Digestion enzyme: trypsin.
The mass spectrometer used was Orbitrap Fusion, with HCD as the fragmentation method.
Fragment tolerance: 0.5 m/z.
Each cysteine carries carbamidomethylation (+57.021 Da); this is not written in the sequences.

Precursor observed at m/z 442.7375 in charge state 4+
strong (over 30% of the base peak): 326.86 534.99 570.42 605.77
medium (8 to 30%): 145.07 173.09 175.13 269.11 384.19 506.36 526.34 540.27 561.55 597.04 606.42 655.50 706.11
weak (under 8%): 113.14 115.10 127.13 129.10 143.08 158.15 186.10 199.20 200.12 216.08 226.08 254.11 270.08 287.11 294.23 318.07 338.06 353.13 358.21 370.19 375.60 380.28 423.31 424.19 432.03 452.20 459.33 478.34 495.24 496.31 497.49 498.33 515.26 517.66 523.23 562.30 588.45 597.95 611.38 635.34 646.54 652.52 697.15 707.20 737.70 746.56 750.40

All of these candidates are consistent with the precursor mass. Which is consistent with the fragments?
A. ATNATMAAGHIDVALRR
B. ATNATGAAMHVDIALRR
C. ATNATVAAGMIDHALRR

Which one? C, ATNATVAAGMIDHALRR. b and y ions that find a matching peak: 10 for A, 10 for B and 18 for C.

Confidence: 0.99
Interpreted peaks: y(1) (175.13); y(4) (515.26); y(5) (652.52); y(5)^2 (326.86); y(6)^2 (384.19); y(8)^2 (506.36); y(9)^2 (534.99); y(10)^2 (570.42); y(11)^2 (605.77); y(12)^2 (655.50); y(13)^2 (706.11); b(2) (173.09); b(3) (287.11); b(4) (358.21); b(5) (459.33); y(10)-H2O^2 (561.55); y(11)-H2O^2 (597.04); b(3)-H2O (269.11); b(6)-H2O (540.27); a(2) (145.07)